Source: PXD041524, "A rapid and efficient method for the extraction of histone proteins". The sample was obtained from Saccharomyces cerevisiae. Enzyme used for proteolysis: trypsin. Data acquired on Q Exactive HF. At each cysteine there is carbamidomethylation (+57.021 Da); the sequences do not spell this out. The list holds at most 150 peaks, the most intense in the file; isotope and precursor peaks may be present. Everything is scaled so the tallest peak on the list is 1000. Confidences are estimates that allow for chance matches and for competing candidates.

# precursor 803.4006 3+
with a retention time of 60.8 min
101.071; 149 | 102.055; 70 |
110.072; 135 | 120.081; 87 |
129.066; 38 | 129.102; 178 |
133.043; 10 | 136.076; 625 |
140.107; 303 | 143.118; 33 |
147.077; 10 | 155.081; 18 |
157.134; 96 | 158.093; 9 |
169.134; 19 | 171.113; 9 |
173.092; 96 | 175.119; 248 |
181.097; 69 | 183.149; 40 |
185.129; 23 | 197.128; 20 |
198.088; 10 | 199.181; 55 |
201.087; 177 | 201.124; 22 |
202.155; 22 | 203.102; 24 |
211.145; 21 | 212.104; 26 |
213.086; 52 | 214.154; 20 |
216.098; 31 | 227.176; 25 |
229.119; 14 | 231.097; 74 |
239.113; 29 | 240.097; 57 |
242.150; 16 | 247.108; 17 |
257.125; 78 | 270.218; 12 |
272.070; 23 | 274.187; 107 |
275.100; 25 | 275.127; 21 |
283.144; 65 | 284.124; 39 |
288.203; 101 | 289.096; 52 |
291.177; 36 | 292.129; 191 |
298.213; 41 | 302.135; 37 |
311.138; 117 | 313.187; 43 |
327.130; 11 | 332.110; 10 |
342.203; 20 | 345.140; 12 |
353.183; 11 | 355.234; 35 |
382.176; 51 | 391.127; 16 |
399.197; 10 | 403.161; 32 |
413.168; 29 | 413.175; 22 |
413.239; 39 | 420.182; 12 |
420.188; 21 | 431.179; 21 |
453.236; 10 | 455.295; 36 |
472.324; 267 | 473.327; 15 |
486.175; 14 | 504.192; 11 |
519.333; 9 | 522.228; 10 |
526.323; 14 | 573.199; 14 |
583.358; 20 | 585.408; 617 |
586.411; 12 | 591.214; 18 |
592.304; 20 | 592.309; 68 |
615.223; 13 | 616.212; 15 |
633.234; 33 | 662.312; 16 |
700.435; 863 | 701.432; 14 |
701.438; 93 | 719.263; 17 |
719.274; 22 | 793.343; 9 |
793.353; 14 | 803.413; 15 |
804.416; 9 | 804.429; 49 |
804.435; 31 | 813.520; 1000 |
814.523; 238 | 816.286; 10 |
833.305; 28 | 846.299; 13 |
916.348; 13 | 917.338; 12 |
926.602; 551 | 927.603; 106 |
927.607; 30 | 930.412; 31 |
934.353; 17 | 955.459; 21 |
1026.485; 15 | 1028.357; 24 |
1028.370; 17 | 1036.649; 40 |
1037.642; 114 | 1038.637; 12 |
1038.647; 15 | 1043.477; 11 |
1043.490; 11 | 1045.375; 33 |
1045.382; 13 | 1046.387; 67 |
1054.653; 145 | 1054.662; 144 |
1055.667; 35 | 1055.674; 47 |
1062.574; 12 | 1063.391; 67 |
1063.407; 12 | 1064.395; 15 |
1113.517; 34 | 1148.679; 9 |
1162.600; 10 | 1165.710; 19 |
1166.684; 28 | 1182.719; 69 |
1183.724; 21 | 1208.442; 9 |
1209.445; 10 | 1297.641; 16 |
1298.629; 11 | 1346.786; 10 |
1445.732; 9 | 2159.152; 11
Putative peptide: AETECQNTEYQQLLDIK(+56.03)IR [0.90]
Modifications: propionylation on K17
Theoretical neutral mass: 2407.1689 Da
Mass error: +4.6 ppm
Bond coverage: 17 of 18
Protein match: Keratin, type I cytoskeletal 10 (KRT10, P13645)
Residues whose order the peaks leave open: A1-E2
Fragment matches: 101.071 [immonium Q], 102.055 [immonium E], 133.043 [immonium C(cam)], 136.076 [immonium Y], 158.093 [y1-NH3], 173.092 [a2], 175.119 [y1], 198.088 [internal NT-H2O], 199.181 [internal LL-CO], 201.087 [b2], 201.124 [internal LD-CO], 203.102 [internal ET-CO], 213.086 [internal ET-H2O], 214.154 [internal QL-CO], 216.098 [internal NT], 227.176 [internal LL], 229.119 [internal LD], 231.097 [internal ET], 242.150 [internal QL], 257.125 [internal QQ], 270.218 [internal IK(+56.03)-CO], 284.124 [b3-H2O], 288.203 [y2], 289.096 [internal CQ], 292.129 [internal YQ], 298.213 [internal IK(+56.03)], 302.135 [b3], 327.130 [internal NTE-H2O], 342.203 [internal LLD], 345.140 [internal NTE], 355.234 [internal QLL], 391.127 [internal TEC], 413.168 [b4-H2O], 413.239 [internal DIK(+56.03)], 420.188 [internal YQQ], 431.179 [b4], 455.295 [y3-NH3], 472.324 [y3], 473.327 [y3 M+1], 526.323 [internal LDIK(+56.03)], 573.199 [b5-H2O], 585.408 [y4], 586.411 [y4 M+1], 591.214 [b5], 700.435 [y5], 701.438 [y5 M+1], 719.263 [b6], 813.520 [y6], 814.523 [y6 M+1], 816.286 [b7-NH3], 833.305 [b7], 916.348 [b8-H2O], 917.338 [b8-NH3], 926.602 [y7], 927.603 [y7 M+1], 927.607 [y7 M+1], 934.353 [b8], 1036.649 [y8-H2O], 1037.642 [y8-NH3], 1038.637 [y8-NH3 M+1], 1038.647 [y8-NH3 M+1], 1045.382 [b9-H2O], 1054.662 [y8], 1055.667 [y8 M+1], 1055.674 [y8 M+1], 1063.391 [b9], 1064.395 [b9 M+1], 1182.719 [y9], 1183.724 [y9 M+1], 1208.442 [b10-H2O], 1209.445 [b10-NH3]